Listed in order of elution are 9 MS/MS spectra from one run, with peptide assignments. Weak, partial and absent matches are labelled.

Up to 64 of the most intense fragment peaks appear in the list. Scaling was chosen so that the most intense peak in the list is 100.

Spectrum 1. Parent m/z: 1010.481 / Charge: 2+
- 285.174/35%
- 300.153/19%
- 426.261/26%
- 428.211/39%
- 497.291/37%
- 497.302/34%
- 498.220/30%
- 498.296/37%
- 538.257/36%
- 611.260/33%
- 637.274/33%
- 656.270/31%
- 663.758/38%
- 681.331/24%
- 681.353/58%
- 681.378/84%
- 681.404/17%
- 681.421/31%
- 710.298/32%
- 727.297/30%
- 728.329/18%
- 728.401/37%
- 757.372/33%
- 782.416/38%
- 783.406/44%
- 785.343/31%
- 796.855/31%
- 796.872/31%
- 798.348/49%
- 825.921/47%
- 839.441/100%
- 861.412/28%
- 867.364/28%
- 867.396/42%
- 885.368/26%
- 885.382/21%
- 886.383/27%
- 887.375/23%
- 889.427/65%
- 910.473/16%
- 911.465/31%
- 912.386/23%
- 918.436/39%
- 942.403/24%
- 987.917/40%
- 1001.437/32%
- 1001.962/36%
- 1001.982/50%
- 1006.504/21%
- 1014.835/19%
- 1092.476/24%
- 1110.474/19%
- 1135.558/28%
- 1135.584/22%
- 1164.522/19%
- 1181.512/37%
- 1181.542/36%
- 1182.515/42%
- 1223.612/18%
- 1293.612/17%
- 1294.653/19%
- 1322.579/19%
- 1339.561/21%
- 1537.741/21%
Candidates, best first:
1. (cam)-AGGGAGGGGGAASGPAAGTPSAPGPR (prob. 0.25)
Identified fragments:
ion	m/z
y(5)+	497.29
b(10)+	656.27
y(7)+	681.38
y(8)+	782.42
b(12)+	798.35
y(9)+	839.44
b(13)-H2O+	867.36
b(13)+	885.38
y(23)++	889.43
y(10)+	910.47
b(14)+	942.40
parent-NH3++	1001.96
b(16)-H2O+	1092.48
b(16)+	1110.47
y(13)+	1135.58
b(17)+	1181.54

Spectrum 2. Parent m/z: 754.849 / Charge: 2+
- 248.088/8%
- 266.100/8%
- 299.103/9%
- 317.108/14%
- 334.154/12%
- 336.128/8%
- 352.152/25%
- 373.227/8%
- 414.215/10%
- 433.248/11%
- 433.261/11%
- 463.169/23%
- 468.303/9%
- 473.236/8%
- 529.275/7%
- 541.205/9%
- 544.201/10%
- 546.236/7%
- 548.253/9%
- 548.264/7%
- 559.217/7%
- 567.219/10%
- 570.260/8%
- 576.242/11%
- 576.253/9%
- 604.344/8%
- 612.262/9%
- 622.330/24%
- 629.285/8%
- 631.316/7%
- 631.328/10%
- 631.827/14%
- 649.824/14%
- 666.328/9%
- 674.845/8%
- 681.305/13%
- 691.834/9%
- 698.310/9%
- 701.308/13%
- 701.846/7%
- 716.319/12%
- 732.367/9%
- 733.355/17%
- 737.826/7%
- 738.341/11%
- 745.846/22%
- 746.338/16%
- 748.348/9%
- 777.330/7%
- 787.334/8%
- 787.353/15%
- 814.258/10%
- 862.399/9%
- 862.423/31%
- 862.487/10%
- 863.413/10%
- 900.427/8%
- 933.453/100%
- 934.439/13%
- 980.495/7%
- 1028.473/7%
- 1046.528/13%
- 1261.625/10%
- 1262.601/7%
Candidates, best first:
1. C(cam)SSQLAEEEEKAK (prob. 0.75)
Identified fragments:
ion	m/z
b(4)+	463.17
a(5)+	548.25
b(5)-NH3+	559.22
b(5)+	576.24
y(11)++	631.32
y(12)-NH3++	666.33
y(12)++	674.85
parent-H2O++	745.85
parent-NH3++	746.34
y(7)+	862.42
y(8)+	933.45
y(9)+	1046.53
y(11)+	1261.63

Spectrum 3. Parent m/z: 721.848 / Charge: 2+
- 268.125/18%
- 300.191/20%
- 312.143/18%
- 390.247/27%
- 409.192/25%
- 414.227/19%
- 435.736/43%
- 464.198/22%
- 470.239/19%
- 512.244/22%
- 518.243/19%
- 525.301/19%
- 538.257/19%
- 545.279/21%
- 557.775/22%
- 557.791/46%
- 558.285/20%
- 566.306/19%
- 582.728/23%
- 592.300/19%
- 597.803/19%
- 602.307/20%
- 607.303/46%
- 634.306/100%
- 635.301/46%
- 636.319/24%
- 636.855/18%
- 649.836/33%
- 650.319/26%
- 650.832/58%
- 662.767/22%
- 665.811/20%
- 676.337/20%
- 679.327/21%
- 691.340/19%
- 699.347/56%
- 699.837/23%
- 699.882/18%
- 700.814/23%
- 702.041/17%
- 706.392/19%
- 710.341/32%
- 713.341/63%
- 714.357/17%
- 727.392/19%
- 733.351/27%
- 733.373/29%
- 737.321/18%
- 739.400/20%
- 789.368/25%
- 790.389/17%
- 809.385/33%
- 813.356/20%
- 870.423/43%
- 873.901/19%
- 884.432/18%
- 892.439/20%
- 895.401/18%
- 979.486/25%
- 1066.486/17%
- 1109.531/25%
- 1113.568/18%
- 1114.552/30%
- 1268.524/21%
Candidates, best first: no peptide assigned

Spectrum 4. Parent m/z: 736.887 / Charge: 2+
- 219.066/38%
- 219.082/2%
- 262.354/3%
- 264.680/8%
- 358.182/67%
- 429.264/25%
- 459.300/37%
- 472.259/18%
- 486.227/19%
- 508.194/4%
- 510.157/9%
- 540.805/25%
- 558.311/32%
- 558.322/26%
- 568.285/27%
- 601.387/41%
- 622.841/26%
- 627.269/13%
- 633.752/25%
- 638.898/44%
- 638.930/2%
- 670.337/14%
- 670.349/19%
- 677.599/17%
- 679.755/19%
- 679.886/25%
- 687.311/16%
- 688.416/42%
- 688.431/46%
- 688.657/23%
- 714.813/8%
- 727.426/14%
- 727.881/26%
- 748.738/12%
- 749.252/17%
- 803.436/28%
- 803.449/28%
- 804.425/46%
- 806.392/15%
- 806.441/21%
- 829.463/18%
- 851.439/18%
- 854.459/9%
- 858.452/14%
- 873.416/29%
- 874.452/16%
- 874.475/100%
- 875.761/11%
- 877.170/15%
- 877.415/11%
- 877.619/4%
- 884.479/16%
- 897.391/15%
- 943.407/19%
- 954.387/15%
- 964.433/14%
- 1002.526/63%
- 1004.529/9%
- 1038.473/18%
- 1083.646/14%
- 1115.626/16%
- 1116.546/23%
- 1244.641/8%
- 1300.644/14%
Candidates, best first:
1. DLELQADSAIK(cam)GR (prob. 0.70)
Identified fragments:
ion	m/z
y(10)++	558.31
y(5)+	601.39
y(11)++	622.84
b(6)+	670.34
y(6)+	688.42
parent-H2O++	727.88
y(7)+	803.44
y(8)+	874.48
y(9)+	1002.53
y(10)+	1115.63
y(11)+	1244.64

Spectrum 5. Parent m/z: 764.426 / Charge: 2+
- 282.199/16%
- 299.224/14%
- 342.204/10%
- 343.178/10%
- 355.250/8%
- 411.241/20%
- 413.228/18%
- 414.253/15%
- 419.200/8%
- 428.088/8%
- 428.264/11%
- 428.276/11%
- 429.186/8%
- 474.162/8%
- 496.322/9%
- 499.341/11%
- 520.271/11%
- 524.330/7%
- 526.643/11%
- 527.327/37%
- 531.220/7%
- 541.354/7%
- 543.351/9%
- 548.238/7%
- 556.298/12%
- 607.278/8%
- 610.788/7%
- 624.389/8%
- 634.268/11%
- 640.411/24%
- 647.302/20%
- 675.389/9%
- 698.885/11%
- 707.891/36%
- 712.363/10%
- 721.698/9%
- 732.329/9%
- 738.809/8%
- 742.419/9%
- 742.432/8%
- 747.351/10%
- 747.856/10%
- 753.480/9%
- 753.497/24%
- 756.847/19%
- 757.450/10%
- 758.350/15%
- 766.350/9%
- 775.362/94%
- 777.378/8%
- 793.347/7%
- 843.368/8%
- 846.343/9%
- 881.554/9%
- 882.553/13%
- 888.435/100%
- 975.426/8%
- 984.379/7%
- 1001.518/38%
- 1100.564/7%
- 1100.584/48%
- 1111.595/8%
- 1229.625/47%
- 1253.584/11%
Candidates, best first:
1. LK(cam)EVLLQVEDER (prob. 0.45)
2. (cam)-LKEVLLQVEDER (prob. 0.30)
Too few site-determining ions to place the modification firmly.
Identified fragments under the best match:
ion	m/z
int(EVL)	342.20
b(4)+	527.33
y(4)+	548.24
b(5)+	640.41
y(5)+	647.30
y(11)-H2O++	698.89
y(11)++	707.89
b(6)+	753.48
y(6)+	775.36
b(7)+	881.55
y(7)+	888.44
y(8)+	1001.52
y(9)+	1100.58
y(10)+	1229.63

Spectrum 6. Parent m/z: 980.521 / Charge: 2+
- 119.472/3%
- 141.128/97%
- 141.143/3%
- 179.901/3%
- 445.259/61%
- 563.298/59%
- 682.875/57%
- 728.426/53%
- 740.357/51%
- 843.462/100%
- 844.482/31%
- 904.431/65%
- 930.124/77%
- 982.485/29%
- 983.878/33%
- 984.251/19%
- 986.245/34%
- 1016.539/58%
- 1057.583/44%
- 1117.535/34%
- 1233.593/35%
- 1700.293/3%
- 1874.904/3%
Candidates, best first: unknown

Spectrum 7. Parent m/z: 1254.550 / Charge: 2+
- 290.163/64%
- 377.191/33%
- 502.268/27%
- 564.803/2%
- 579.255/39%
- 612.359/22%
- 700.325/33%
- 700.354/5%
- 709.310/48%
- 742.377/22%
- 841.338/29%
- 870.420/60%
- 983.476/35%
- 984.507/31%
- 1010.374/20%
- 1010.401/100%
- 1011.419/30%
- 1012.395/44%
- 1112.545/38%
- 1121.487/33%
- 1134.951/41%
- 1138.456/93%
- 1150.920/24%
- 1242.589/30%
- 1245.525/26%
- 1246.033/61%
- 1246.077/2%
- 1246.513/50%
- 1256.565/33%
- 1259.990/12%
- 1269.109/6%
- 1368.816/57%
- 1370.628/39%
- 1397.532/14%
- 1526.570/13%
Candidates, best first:
1. (cam)-IAQLEEELEEEQGNMEAMSDR (prob. 0.25)
Identified fragments:
ion	m/z
y(5)+	579.26
b(7)+	870.42
y(9)+	1010.40
b(9)+	1112.55
y(10)+	1138.46
parent-NH3++	1246.03
b(11)+	1370.63

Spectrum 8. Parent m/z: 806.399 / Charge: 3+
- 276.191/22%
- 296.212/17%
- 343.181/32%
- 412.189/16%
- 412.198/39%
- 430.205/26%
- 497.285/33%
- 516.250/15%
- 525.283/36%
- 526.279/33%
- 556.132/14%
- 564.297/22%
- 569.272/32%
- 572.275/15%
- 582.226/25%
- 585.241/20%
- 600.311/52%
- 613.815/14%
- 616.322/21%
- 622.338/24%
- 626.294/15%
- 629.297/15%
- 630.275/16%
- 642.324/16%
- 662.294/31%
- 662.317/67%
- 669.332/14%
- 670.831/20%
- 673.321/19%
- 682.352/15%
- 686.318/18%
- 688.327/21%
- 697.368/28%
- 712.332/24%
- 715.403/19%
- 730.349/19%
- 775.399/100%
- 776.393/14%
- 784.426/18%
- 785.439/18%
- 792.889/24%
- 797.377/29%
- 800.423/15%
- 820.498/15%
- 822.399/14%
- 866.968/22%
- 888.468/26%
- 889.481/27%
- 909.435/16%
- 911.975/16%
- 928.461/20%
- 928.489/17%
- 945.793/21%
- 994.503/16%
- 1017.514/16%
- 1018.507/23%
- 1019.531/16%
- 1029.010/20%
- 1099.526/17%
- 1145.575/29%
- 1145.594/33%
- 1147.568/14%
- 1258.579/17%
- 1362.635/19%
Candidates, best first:
1. (cam)-DVASLGSQLQDTQELLQEETR (prob. 0.25)
2. D(cam)VASLGSQLQDTQELLQEETR (prob. 0.05)
Too few site-determining ions to place the modification firmly.
Identified fragments under the best match:
ion	m/z
b(4)-H2O+	412.19
y(4)-H2O+	516.25
y(9)-H2O++	564.30
b(6)+	600.31
y(5)+	662.32
b(7)-H2O+	669.33
y(6)+	775.40
y(13)-H2O++	792.89
b(8)-H2O+	797.38
y(7)+	888.47
y(15)++	909.44
b(9)+	928.46
y(17)++	994.50
y(8)+	1017.51
y(18)-H2O++	1029.01
y(9)+	1145.58

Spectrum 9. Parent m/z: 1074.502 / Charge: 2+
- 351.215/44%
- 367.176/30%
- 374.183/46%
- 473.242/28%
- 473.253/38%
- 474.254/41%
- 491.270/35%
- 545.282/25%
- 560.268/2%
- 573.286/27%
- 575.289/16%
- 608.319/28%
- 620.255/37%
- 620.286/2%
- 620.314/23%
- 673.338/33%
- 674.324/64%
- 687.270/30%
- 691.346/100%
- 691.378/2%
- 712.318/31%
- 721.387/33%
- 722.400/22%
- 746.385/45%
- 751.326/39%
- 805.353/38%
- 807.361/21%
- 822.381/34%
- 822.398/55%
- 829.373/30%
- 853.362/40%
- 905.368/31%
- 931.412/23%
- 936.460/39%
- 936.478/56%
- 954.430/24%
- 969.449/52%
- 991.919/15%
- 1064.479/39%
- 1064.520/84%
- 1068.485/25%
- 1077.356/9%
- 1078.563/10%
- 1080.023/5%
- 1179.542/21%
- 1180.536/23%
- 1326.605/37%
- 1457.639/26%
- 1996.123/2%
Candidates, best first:
1. ATSNVFAMFDQSQIQE(cam)FK (prob. 0.35)
Identified fragments:
ion	m/z
b(5)+	473.24
b(6)+	620.31
b(7)-H2O+	673.34
b(7)-NH3+	674.32
b(7)+	691.35
y(5)+	721.39
b(8)-NH3+	805.35
b(8)+	822.38
y(13)-H2O++	829.37
y(7)+	936.48
b(9)+	969.45
y(8)+	1064.52
y(9)+	1179.54
y(9)+ M+1	1180.54

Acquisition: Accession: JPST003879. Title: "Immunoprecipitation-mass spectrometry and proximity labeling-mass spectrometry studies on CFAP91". Organism: Mus musculus. The proteins were cleaved with trypsin.